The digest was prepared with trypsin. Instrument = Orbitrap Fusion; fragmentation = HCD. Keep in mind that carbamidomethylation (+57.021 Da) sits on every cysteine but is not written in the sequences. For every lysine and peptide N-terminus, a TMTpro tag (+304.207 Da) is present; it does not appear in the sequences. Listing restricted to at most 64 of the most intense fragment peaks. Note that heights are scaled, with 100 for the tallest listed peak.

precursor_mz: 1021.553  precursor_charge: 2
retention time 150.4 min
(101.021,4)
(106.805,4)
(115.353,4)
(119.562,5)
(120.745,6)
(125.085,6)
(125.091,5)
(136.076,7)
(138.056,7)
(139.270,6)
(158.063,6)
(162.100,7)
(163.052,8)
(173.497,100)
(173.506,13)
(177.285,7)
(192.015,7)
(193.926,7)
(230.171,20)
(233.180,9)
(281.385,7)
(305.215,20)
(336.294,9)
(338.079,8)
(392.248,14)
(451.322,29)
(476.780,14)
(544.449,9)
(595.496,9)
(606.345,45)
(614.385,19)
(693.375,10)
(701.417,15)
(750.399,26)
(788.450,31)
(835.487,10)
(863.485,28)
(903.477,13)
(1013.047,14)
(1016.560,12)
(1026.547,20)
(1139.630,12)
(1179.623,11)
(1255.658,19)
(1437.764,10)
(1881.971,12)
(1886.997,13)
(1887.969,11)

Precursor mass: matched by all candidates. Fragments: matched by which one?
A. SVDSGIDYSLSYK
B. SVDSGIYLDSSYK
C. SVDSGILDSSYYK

Answer: B
How many b and y ions match? 9 for A, 14 for B and 8 for C.

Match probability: 0.99
Peak annotations: 606.35: b3, 788.45: y4, 451.32: y1, 863.49: b6, 750.40: b5, 1026.55: b7, 305.22: tag ion, 614.39: y2, 701.42: y3, 392.25: b1, 1013.05: p-NH3++, 903.48: y5, 1139.63: b8, 1016.56: y6, 1179.62: y7, 693.38: b4, 835.49: a6, 136.08: Imm-Y